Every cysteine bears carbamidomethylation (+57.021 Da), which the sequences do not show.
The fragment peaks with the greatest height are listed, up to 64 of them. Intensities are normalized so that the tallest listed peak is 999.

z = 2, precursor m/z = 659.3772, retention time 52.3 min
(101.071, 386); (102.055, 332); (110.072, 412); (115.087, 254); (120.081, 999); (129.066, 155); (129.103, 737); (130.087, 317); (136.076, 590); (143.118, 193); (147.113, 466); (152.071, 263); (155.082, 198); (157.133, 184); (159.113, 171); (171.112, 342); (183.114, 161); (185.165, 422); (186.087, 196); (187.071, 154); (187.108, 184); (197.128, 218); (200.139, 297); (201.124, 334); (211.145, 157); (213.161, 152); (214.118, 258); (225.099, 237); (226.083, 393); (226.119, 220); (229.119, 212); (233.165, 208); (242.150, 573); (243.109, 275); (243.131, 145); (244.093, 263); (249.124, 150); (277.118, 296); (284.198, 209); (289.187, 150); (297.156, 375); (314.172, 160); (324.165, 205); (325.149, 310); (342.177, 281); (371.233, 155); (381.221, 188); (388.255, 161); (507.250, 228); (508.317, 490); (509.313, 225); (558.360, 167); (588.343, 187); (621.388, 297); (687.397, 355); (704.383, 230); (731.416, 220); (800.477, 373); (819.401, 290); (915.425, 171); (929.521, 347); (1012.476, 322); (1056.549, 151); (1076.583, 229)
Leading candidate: GALFEIEAVAAVK
ID confidence: 0.99
Chemical formula: C61H100N14O18
Theoretical neutral mass: 1316.7340 Da
Mass error: +4.4 ppm
Bond coverage: 8 of 12
Source protein: Endoribonuclease L-PSP (ANACAC_01031, B0MBL0)
Order not fixed by the main ion series: G1-A2, A8-V9, A10-V12
Fragment annotation:
(101.071, 386) = a2; (102.055, 332) = Imm-E; (110.072, 412) = ?; (115.087, 254) = ?; (120.081, 999) = Imm-F; (129.066, 155) = b2; (129.103, 737) = y1-H2O; (130.087, 317) = y1-NH3; (136.076, 590) = ?; (143.118, 193) = ?; (147.113, 466) = y1; (152.071, 263) = ?; (155.082, 198) = ?; (157.133, 184) = ?; (159.113, 171) = ?; (171.112, 342) = ?; (183.114, 161) = ?; (185.165, 422) = ?; (186.087, 196) = ?; (187.071, 154) = ?; (187.108, 184) = ?; (197.128, 218) = ?; (200.139, 297) = ?; (201.124, 334) = ?; (211.145, 157) = ?; (213.161, 152) = ?; (214.118, 258) = ?; (225.099, 237) = ?; (226.083, 393) = ?; (226.119, 220) = ?; (229.119, 212) = ?; (233.165, 208) = ?; (242.150, 573) = b3; (243.109, 275) = ?; (243.131, 145) = ?; (244.093, 263) = ?; (249.124, 150) = ?; (277.118, 296) = ?; (284.198, 209) = ?; (289.187, 150) = ?; (297.156, 375) = ?; (314.172, 160) = internal-IEA; (324.165, 205) = ?; (325.149, 310) = ?; (342.177, 281) = ?; (371.233, 155) = y4-NH3; (381.221, 188) = ?; (388.255, 161) = y4; (507.250, 228) = ?; (508.317, 490) = ?; (509.313, 225) = ?; (558.360, 167) = y6; (588.343, 187) = ?; (621.388, 297) = ?; (687.397, 355) = y7; (704.383, 230) = ?; (731.416, 220) = ?; (800.477, 373) = y8; (819.401, 290) = ?; (915.425, 171) = ?; (929.521, 347) = y9; (1012.476, 322) = ?; (1056.549, 151) = ?; (1076.583, 229) = y10

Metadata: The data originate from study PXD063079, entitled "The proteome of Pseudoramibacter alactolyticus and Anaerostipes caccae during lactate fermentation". Organisms in this study: Anaerostipes caccae and Pseudoramibacter alactolyticus. The sample: material: cells; time: mid-exponential phase. The sample was digested using trypsin. Fragmentation: HCD; instrument: Q Exactive.